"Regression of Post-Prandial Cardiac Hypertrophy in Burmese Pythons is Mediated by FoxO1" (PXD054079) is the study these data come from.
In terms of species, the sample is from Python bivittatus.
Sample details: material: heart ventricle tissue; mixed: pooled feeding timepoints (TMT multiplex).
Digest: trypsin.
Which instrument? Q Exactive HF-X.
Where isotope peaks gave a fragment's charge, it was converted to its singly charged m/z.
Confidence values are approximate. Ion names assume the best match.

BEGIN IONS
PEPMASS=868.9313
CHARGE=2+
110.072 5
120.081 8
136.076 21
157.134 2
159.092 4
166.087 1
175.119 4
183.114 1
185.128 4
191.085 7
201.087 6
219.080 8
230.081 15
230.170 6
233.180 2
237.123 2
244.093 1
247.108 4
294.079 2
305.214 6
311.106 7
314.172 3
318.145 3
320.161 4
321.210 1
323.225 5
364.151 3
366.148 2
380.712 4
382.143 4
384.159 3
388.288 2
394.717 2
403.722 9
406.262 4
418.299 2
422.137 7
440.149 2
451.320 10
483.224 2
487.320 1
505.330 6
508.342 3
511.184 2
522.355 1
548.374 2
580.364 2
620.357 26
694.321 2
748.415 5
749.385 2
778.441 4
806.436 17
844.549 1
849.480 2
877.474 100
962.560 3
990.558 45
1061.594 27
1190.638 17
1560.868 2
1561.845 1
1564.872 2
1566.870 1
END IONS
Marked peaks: 120.081 -> immonium F | 136.076 -> immonium Y | 157.134 -> int(AL-28) | 159.092 -> immonium W | 166.087 -> y1 | 185.128 -> int(AL) | 191.085 -> int(M(ox)A-28) | 201.087 -> int(AE) | 219.080 -> int(M(ox)A) | 237.123 -> y2 | 305.214 -> cleaved tag | 311.106 -> int(YM(ox)) | 314.172 -> int(LAE) | 320.161 -> y3-64 | 364.151 -> int(AEY) | 366.148 -> y3-18 | 382.143 -> int(YM(ox)A) | 384.159 -> y3 | 406.262 -> b1 | 422.137 -> int(EYM(ox)-18) | 440.149 -> int(EYM(ox)) | 483.224 -> y4-64 | 487.320 -> b2-18 | 505.330 -> b2 | 511.184 -> int(AEYM(ox)) | 620.357 -> b3 | 778.441 -> a4 | 806.436 -> b4 | 849.480 -> a5 | 877.474 -> b5 | 962.560 -> a6 | 990.558 -> b6 | 1061.594 -> b7 | 1190.638 -> b8
Proposed sequence: (tmtpro)-TVDWALAEYM(ox)AF, probability 0.99
Modified residues: a TMTpro tag on the N-terminus and oxidation on M10; Calculated mass: 1735.8452 Da; Mass error: +1.6 ppm; Precursor neutral mass: 1735.848 Da; Specificity: one end was not made by the enzyme; Order not fixed by the main ion series: none